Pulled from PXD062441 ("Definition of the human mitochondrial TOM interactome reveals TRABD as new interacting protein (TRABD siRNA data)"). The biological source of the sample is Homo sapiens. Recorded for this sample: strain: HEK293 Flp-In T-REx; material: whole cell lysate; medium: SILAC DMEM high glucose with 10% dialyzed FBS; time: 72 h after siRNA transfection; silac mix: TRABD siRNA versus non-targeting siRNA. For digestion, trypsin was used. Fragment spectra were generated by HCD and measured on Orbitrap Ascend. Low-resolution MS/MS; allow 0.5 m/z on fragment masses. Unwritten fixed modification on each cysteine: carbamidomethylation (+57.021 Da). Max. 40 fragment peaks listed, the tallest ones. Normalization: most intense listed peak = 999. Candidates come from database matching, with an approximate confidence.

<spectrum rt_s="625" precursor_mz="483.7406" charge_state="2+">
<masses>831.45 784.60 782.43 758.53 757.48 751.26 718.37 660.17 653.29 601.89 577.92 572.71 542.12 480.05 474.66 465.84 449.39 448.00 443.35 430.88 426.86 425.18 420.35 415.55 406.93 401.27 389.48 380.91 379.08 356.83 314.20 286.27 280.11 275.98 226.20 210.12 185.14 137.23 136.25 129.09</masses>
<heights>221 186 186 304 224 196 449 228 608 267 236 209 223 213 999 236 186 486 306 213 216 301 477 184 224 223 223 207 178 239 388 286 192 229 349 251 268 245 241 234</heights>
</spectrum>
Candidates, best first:
* ER[Label:13C(6)15N(4)]EVEER[Label:13C(6)15N(4)] [90%]
PTMs: a heavy SILAC label on R2 and a heavy SILAC label on R7
Elemental formula: C25[13C]12H63N5[15N]8O16
Error: -1.5 ppm
Matched intensity: 27%
Protein match: Eukaryotic translation initiation factor 4B (EIF4B, P23588)
Position in protein: 373-379
Measured neutral mass: 965.467 Da
Residues whose order the peaks leave open: E1-E3
Ions assigned: 185.14 = y1, 314.20 = y2, 425.18 = b3, 443.35 = y3, 474.66 = precursor-H2O^2, 653.29 = b5, 782.43 = b6